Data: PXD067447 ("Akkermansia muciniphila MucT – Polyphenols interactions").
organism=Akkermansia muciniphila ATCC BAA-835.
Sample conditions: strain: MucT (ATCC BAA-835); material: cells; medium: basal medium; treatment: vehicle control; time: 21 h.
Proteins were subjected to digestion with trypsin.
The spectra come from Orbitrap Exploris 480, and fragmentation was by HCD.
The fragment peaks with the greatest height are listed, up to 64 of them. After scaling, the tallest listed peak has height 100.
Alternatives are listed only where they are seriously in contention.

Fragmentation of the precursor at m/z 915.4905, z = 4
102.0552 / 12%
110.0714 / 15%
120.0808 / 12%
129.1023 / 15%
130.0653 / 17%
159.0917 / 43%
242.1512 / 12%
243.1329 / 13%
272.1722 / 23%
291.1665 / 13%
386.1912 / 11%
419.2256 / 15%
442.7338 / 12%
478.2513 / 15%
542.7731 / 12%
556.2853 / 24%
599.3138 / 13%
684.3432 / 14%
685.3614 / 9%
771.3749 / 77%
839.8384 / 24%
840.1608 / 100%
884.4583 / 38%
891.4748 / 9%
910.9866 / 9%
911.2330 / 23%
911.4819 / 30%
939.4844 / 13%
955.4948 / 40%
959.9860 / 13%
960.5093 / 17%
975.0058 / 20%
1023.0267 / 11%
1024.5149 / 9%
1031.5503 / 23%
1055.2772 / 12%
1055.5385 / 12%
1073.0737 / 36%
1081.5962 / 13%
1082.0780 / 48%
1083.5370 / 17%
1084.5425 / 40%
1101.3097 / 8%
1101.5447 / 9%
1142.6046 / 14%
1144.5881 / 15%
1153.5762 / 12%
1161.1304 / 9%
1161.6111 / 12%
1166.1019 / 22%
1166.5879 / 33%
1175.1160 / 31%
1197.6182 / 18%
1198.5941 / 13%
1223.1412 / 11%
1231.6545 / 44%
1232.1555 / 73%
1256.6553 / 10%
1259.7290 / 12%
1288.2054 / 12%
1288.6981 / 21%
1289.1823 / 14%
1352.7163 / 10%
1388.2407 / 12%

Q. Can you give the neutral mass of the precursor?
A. (m/z − 1.00728) × 4 = 3657.933 Da.

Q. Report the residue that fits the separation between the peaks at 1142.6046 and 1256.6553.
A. The match is asparagine (N): gap 114.0507, residue mass 114.0429.

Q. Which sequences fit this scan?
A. ETSLIRDVLDNLELEHALTWLLEAISQHQSGK - fairly high

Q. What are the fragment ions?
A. 102.0552 -> a1 | 110.0714 -> Imm-H | 129.1023 -> y1-18 | 159.0917 -> Imm-W | 243.1329 -> int LE | 291.1665 -> y3 | 386.1912 -> y7^2 | 419.2256 -> y4 | 442.7338 -> y8^2 | 478.2513 -> y9^2 | 542.7731 -> y10^2 | 556.2853 -> y5 | 599.3138 -> y11^2 | 684.3432 -> y6 | 685.3614 -> b12^2 | 771.3749 -> y7 | 884.4583 -> y8 | 891.4748 -> y16^2 | 910.9866 -> p-18^4 | 911.2330 -> p-17^4 | 911.4819 -> p-17^4 13C | 939.4844 -> b16^2 | 955.4948 -> y9 | 975.0058 -> b17^2 | 1023.0267 -> b18-17^2 | 1031.5503 -> b18^2 | 1073.0737 -> b19-18^2 | 1082.0780 -> b19^2 | 1084.5425 -> y10 | 1142.6046 -> b10 | 1166.1019 -> b20-18^2 | 1166.5879 -> b20-17^2 | 1175.1160 -> b20^2 | 1197.6182 -> y11 | 1223.1412 -> b21-17^2 | 1231.6545 -> b21^2 | 1232.1555 -> b21^2 13C | 1256.6553 -> b11 | 1288.2054 -> b22^2 | 1288.6981 -> b22^2 13C | 1352.7163 -> b23^2 | 1388.2407 -> b24^2

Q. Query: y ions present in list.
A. y3, y4, y5, y6, y7, y8, y9, y10, y11 and y16.

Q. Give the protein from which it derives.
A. Uncharacterized protein (Amuc_1936, B2UNN3), residues 18 to 49.

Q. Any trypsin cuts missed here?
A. Missed sites: 1, after R6.

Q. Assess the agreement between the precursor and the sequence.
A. Calculated m/z: 915.4823; error: +8.9 ppm.